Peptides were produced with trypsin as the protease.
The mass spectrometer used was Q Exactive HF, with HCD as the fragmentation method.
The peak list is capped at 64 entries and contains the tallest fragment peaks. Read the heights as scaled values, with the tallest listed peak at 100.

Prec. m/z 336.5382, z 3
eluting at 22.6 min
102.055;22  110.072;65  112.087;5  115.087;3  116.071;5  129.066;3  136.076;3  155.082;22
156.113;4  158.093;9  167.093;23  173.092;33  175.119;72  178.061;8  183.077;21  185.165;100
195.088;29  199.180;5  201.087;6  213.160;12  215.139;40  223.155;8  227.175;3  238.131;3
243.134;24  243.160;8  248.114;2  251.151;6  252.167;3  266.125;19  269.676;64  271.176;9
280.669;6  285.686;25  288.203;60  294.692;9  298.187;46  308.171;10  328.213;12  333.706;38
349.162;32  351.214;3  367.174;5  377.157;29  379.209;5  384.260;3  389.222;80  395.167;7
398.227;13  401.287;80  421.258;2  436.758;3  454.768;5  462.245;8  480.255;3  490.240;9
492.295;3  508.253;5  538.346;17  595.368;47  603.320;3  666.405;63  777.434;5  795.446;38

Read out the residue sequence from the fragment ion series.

Precursor record: m/z 336.5382 | charge 3+ | neutral mass 1006.593 Da.

y ions, from the C-terminus, starting at water plus a proton (19.018):
y1 175.119: +156.101 = R
y2 288.203: +113.084 = L/I
y3 401.287: +113.084 = L/I
y4 538.346: +137.059 = H
y5 595.368: +57.022 = G
y6 666.405: +71.037 = A
y7 795.446: +129.041 = E
From the last y ion to the intact peptide (MH+): 212.15 = a mass that would fit L/I + V

Putting the steps together: <212.15>EAGHLLR. This is not a full sequence. L stands for leucine or isoleucine, which have the same mass.

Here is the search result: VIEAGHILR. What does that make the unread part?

212.15 = VI (calculated 212.152)
Calculated mass 1006.592 Da; observed 1006.593 Da.

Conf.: almost certain
Fragment annotation:
102.055: imm. E
110.072: imm. H
112.087: imm. R-NH3
129.066: int(AG)
158.093: y1-NH3
167.093: int(GH-CO)
173.092: int(EA-CO)
175.119: y1
183.077: int(EA-H2O)
185.165: a2
195.088: int(GH)
199.180: int(IL-CO)
201.087: int(EA)
213.160: b2
215.139: int(IE-CO)
223.155: int(HI-CO)
227.175: int(IL)
243.134: int(IE)
251.151: int(HI)
266.125: int(AGH)
269.676: y4^2
271.176: y2-NH3
288.203: y2
298.187: y5^2
308.171: int(GHI)
333.706: y6^2
379.209: int(AGHI)
384.260: y3-NH3
389.222: y7-H2O^2
395.167: int(EAGH)
398.227: y7^2
401.287: y3
421.258: int(GHIL)
454.768: y8^2
538.346: y4
595.368: y5
666.405: y6
777.434: y7-H2O
795.446: y7